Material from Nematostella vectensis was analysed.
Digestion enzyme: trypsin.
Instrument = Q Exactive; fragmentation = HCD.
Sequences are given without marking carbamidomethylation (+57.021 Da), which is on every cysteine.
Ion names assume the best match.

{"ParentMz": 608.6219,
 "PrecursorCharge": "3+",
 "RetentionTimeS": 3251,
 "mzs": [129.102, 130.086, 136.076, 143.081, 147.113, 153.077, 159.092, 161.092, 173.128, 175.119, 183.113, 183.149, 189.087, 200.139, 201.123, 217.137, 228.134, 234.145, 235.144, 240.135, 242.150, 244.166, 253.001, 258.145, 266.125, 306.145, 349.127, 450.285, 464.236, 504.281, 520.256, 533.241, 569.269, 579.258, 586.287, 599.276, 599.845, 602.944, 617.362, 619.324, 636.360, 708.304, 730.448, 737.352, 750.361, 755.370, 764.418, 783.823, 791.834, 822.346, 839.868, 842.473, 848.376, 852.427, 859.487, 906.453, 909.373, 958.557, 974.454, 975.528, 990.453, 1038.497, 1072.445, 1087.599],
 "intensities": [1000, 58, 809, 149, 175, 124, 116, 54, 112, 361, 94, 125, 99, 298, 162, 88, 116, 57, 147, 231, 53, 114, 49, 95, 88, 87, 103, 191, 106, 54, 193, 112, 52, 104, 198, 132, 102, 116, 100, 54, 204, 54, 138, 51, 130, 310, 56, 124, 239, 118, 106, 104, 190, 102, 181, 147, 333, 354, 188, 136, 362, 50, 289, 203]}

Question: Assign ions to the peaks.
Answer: y1 +R = 175.12 | y3 +FK = 450.29 | y4 +W = 636.36 | y5 +Q = 764.42 | y7 +NC = 1038.50 | y12++ = 791.83 | y13++ +L = 848.38 | y4-NH3 = 619.32 | y13-NH3++ = 839.87 | parent-NH3+++ = 602.94 | immonium W = 159.09

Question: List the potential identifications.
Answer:
1. KLGEDNENCQWFKR [0.99]

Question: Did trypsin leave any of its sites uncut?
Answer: 2 left uncut: after K1 and K13.

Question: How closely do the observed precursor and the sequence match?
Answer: From the calculated m/z, 608.6213, an error of +1.0 ppm follows.